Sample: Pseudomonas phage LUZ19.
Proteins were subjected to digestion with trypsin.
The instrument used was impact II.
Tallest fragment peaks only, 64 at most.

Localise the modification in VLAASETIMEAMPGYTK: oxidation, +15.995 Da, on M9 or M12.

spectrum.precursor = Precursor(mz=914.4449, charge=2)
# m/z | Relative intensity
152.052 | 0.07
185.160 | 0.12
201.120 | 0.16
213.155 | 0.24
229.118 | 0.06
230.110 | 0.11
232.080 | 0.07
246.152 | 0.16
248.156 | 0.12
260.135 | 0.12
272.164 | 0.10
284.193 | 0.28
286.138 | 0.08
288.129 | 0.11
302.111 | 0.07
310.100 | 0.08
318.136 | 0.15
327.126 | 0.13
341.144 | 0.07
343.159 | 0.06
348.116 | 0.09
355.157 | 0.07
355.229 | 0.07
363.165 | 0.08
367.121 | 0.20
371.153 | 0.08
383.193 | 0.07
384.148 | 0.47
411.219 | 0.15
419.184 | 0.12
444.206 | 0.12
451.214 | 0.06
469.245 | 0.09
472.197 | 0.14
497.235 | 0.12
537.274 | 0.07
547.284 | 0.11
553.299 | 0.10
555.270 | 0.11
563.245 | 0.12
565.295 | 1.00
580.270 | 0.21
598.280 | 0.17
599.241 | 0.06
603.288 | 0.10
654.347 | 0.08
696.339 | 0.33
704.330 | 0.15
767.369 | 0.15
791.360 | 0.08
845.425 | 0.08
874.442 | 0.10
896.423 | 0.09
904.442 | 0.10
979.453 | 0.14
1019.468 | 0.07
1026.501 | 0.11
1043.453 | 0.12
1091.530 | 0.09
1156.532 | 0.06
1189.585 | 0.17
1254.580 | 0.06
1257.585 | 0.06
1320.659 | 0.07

There is a fit between y_6 at 696.339, y_7 at 767.369 and y_8 at 896.423 and M9, and none between y_6 at 696.339, y_7 at 767.369 and y_8 at 896.423 and M12. M9 bears the modification, and the peptide is VLAASETIM[+15.9949]EAMPGYTK.

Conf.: very strong, 99%
Peak annotations:
248.156  y_2
284.193  b_3
355.229  b_4
411.219  y_3
451.214  y_4-17
547.284  y_5-18
553.299  b_6-18
565.295  y_5
654.347  b_7-18
696.339  y_6
767.369  y_7
896.423  y_8
979.453  y_9-64
1043.453  y_9
1156.532  y_10
1257.585  y_11